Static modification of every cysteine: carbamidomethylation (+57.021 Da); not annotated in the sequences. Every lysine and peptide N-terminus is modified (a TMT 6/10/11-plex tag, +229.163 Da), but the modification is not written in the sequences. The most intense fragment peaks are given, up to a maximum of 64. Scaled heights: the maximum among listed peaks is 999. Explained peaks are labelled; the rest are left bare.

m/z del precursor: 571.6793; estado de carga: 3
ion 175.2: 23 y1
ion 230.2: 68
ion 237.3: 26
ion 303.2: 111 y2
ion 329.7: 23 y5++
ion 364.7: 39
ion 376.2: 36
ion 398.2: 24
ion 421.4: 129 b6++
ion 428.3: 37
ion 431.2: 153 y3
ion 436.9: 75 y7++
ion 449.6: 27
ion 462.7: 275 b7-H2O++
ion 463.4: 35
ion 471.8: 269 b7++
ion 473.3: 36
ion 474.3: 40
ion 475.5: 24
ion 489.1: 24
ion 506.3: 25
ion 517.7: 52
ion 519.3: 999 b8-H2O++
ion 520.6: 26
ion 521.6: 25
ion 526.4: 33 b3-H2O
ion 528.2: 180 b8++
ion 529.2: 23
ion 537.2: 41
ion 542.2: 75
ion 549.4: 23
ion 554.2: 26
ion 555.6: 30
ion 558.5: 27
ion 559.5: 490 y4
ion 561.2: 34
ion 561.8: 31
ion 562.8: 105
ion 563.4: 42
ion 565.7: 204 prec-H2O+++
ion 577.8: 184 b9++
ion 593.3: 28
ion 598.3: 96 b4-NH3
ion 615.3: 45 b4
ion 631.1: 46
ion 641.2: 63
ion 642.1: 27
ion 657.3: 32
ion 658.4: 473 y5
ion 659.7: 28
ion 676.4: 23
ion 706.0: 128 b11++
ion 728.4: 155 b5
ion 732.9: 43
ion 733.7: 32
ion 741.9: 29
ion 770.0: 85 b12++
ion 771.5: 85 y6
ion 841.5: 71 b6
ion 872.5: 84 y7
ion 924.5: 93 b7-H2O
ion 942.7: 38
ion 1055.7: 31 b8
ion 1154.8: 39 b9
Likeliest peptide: QVSALLTLVQQQR - 99%
PTMs: only the fixed ones; Molecular formula: C72[13C]4H134N21[15N]O22; Theoretical neutral mass: 1712.0148 Da; Backbone bonds with an ion: 9 of 12; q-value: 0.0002; Protein match: Uncharacterized protein (PAPYR_5296, A0ABQ8UHS0); Protein's organism: Paratrimastix pyriformis; Order not fixed by the main ion series: Q1-A4

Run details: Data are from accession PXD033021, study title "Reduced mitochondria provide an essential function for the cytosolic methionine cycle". Organism: Paratrimastix pyriformis. Sample conditions: material: cells; tmt channels: differential centrifugation subcellular fractions (LOPIT). The protease used was trypsin. For these measurements the instrument was Orbitrap Fusion and fragmentation was done by CID. MS2 resolution: low (0.5 m/z tolerance).